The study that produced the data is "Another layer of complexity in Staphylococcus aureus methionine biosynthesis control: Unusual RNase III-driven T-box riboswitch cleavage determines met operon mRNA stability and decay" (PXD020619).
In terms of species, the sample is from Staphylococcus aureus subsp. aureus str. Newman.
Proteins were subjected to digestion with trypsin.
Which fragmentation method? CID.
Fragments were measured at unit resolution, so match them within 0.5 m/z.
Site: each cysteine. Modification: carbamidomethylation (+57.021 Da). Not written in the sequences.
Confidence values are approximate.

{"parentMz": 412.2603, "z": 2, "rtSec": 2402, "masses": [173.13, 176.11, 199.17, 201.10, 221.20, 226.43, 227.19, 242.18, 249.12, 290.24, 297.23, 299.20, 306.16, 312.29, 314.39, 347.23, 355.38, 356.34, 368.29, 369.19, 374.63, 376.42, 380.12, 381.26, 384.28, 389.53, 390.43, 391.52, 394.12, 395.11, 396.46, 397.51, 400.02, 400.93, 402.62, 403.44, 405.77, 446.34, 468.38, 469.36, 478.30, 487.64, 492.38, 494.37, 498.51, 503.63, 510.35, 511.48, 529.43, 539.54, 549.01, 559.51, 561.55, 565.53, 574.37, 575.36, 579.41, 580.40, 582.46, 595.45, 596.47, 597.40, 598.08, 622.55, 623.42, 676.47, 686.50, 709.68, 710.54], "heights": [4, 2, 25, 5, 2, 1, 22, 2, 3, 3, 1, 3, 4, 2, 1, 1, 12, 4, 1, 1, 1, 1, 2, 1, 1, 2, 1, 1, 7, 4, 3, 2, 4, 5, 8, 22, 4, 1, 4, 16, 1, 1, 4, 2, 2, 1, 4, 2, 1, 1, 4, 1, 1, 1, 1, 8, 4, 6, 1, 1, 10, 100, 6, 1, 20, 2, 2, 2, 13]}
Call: ILQLNSK[Label:13C(6)15N(2)] [0.99]
Modified residues: a heavy SILAC label on K7
Backbone bonds with an ion: 5 of 6
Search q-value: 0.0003
Protein match: 65 kDa membrane protein (NWMN_1872, A6QIG2)
Location: 339-345
Taxon: Staphylococcus aureus
Labelled peaks: {"199.17": "a2", "227.19": "b2", "242.18": "y2", "299.20": "y5++", "355.38": "b3", "403.44": "precursor-H2O++", "468.38": "b4", "469.36": "y4", "579.41": "y5-H2O", "580.40": "y5-NH3", "597.40": "y5", "710.54": "y6"}